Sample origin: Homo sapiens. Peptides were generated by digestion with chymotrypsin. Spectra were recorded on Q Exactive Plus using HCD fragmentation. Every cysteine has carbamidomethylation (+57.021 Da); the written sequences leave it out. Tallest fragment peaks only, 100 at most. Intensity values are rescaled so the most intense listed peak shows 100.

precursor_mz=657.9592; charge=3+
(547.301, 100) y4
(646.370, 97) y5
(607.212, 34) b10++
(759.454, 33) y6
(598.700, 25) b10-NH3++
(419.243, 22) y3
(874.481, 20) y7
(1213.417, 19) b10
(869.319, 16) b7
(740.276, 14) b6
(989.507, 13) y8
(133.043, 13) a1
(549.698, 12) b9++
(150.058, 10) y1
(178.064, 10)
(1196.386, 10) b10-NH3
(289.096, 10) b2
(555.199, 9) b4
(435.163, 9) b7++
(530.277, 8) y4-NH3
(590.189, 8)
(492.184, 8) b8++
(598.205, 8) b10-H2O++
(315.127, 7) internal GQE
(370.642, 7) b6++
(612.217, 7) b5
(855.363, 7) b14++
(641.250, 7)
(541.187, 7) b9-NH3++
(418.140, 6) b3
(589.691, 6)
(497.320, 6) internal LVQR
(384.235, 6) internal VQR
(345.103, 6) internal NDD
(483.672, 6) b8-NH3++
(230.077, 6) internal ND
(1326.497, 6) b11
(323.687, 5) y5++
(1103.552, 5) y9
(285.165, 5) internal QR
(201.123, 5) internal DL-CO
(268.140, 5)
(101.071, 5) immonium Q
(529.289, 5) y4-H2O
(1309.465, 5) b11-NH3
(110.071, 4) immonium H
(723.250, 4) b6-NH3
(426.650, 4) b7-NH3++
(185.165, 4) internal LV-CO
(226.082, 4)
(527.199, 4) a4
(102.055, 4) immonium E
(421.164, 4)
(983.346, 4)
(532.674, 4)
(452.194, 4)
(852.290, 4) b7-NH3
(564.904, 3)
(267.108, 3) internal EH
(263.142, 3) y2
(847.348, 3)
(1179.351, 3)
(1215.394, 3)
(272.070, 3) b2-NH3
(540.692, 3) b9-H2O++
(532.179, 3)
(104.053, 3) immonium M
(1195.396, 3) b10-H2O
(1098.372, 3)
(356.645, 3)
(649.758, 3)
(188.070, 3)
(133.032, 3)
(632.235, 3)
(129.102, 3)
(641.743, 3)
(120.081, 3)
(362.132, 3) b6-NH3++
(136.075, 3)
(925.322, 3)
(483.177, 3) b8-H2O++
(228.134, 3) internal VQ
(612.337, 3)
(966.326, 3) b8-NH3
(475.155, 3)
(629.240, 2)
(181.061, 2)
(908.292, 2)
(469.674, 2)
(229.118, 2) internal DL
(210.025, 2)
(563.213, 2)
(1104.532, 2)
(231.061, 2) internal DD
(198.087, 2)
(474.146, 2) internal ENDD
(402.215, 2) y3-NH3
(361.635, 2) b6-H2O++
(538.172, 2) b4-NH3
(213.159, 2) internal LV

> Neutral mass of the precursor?
Using (m/z − 1.00728) × 3, the mass is 1970.856 Da.

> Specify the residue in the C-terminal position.
Methionine, i.e. M.

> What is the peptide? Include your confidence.
CQEHGQENDDLVQRLM, 99%